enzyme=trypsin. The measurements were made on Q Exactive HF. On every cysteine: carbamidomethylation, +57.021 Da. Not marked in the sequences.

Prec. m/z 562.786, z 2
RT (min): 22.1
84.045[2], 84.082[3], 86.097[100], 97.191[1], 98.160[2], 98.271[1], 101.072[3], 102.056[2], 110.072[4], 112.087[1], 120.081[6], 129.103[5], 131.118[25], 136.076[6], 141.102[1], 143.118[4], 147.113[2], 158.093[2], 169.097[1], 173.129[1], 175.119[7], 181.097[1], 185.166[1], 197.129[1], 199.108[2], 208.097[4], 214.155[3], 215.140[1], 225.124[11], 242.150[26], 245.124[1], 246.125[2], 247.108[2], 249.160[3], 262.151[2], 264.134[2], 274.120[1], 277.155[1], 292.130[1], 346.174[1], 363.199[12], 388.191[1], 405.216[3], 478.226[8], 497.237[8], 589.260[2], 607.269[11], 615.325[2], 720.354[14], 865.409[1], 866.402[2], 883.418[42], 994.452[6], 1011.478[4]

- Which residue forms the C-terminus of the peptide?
  Arginine (R)

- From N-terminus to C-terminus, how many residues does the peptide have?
  9 residues long.

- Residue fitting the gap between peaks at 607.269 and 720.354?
  Observed 113.085, residue mass 113.084, matched to leucine or isoleucine (L/I).

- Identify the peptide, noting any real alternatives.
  {"IQYLEDTSR": "99%"}

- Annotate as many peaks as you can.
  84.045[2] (imm E-H2O), 84.082[3] (none), 86.097[100] (imm L/I), 97.191[1] (none), 98.160[2] (none), 98.271[1] (none), 101.072[3] (imm Q), 102.056[2] (imm E), 110.072[4] (none), 112.087[1] (imm R-NH3), 120.081[6] (none), 129.103[5] (none), 131.118[25] (none), 136.076[6] (imm Y), 141.102[1] (none), 143.118[4] (none), 147.113[2] (none), 158.093[2] (y_1-NH3), 169.097[1] (none), 173.129[1] (none), 175.119[7] (y_1), 181.097[1] (none), 185.166[1] (none), 197.129[1] (none), 199.108[2] (none), 208.097[4] (none), 214.155[3] (a_2), 215.140[1] (none), 225.124[11] (b_2-NH3), 242.150[26] (b_2), 245.124[1] (y_2-NH3), 246.125[2] (none), 247.108[2] (none), 249.160[3] (internal YL-CO), 262.151[2] (y_2), 264.134[2] (internal QY-CO), 274.120[1] (none), 277.155[1] (internal YL), 292.130[1] (internal QY), 346.174[1] (y_3-NH3), 363.199[12] (y_3), 388.191[1] (b_3-NH3), 405.216[3] (b_3), 478.226[8] (y_4), 497.237[8] (y_8-H2O^2+), 589.260[2] (y_5-H2O), 607.269[11] (y_5), 615.325[2] (none), 720.354[14] (y_6), 865.409[1] (y_7-H2O), 866.402[2] (none), 883.418[42] (y_7), 994.452[6] (y_8-NH3), 1011.478[4] (y_8)

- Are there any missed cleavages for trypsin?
  No, none.